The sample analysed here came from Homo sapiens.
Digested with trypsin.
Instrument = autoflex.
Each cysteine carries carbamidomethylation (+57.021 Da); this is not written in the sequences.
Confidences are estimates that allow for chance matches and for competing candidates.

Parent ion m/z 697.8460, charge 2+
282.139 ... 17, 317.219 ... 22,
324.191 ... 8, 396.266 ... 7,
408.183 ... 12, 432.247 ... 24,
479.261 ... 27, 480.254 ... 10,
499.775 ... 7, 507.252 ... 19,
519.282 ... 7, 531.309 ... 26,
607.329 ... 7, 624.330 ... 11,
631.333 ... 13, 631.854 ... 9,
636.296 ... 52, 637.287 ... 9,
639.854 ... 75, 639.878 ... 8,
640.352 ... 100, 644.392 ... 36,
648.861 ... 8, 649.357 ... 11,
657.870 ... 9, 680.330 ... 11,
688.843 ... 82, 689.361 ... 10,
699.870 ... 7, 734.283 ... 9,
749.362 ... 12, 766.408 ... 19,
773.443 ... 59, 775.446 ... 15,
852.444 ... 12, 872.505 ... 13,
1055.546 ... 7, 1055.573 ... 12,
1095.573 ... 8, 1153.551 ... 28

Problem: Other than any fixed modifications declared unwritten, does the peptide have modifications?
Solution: Yes. Present: phosphorylation on S5.

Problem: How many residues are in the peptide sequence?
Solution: The peptide has 13 residues.

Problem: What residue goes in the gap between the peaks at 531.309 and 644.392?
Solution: The match is leucine or isoleucine (L/I): gap 113.083, residue mass 113.084.

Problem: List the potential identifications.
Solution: QLGGS[+79.9663]VELVDIGK - 99%

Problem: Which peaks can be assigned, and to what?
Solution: 317.219 -> y3 +IGK, 432.247 -> y4 +D, 531.309 -> y5 +V, 644.392 -> y6 +L, 773.443 -> y7 +E, 872.505 -> y8 +V, 1153.551 -> y11 +GGS[+79.9663], 499.775 -> y10-H3PO4^2, 1055.573 -> y11-H3PO4, 282.139 -> b3-NH3, 734.283 -> b7-NH3, 766.408 -> b8-H3PO4, 648.861 -> precursor-H3PO4^2, 688.843 -> precursor-H2O^2, 649.357 -> precursor-H3PO4^2 M+1

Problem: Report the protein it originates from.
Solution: Cytosolic non-specific dipeptidase (CNDP2, Q96KP4), residues 54 to 66.

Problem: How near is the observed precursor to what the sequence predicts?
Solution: Calculated m/z 697.8500 implies an error of -5.7 ppm.